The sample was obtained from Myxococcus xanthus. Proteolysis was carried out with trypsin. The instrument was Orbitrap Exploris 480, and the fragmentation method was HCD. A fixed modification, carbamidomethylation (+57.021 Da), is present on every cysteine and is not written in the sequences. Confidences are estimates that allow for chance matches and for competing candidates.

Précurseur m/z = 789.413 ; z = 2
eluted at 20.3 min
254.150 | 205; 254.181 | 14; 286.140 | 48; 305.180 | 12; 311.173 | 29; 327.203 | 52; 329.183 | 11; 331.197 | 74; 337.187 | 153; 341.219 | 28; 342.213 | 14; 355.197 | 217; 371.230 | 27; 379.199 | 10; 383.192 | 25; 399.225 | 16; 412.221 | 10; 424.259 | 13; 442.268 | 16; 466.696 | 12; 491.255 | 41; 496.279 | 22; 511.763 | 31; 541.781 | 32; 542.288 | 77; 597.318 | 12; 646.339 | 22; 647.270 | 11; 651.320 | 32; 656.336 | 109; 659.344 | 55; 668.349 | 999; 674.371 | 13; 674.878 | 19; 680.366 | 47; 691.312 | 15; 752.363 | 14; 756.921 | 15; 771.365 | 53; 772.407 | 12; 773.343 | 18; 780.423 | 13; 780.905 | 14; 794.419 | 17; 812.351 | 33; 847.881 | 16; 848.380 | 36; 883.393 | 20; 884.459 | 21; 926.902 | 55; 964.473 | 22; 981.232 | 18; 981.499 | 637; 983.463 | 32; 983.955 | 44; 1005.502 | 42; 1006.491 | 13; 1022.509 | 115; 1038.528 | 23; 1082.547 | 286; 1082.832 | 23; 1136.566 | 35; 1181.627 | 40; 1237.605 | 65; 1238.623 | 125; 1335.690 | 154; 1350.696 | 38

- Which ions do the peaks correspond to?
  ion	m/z
y3+ +PSK	331.197
y5+ +PN	542.288
y6+ +N	656.336
y7+ +D	771.365
y8+ +L	884.459
y9+ +P	981.499
y9++	491.255
y10+ +T	1082.547
y10++	541.781
y11+ +V	1181.627
y12+ +G	1238.623
y13+ +P	1335.690
y13++	668.349
b5+	496.279
b6+ +T	597.318
y9-NH3+	964.473
y13-H2O++	659.344
b4-H2O+	379.199
prec-NH3++	780.905
internal-PGV	254.150
internal-PGVT	355.197

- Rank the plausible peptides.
  1. EIPGVTPLDNPNPSK (99%)

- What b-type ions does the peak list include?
  b5 and b6.

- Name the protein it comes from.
  DUF676 domain-containing protein (MXAN_6207, Q1CZ35), residues 111 to 125.

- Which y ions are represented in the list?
  y3, y5, y6, y7, y8, y9, y10, y11, y12 and y13.